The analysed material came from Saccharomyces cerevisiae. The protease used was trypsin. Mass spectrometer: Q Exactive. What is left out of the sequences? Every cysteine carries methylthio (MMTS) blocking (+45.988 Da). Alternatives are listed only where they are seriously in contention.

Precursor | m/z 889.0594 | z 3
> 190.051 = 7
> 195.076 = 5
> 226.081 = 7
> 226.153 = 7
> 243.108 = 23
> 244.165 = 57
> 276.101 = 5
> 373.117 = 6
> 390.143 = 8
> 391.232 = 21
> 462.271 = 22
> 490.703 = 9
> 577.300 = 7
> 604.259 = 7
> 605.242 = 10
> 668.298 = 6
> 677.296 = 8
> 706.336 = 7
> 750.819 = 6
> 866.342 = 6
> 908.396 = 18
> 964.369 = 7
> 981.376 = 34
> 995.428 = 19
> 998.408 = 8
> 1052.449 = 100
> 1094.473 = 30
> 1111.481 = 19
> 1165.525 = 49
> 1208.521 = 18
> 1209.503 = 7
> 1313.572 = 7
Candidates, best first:
1. QNNQHFNDINQM(+15.99)LGSSDEDAFPK	confident
Modified residues: oxidation on M12; Elemental formula: C111H165N33O42S; Precursor error: +2.0 ppm; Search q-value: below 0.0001; Organism: Saccharomyces cerevisiae; Measured neutral mass: 2664.156 Da; Residues the ladder does not order: Q1-N2, N3-D8, N10-Q11, S16-D17, P22-K23
Peak assignments:
244.165,y2
391.232,y3
462.271,y4
577.300,y5
706.336,y6
908.396,y8
995.428,y9
1052.449,y10
1165.525,y11
243.108,b2
998.408,b8
1111.481,b9
677.296,b11^2+
750.819,b12^2+
226.153,y2-H2O
226.081,b2-NH3
604.259,b5-H2O
605.242,b5-NH3
866.342,b7-NH3
981.376,b8-NH3
490.703,b8-H2O^2+
1094.473,b9-NH3
1208.521,b10-NH3
668.298,b11-H2O^2+
276.101,internal QM(+15.99)
390.143,internal NQM(+15.99)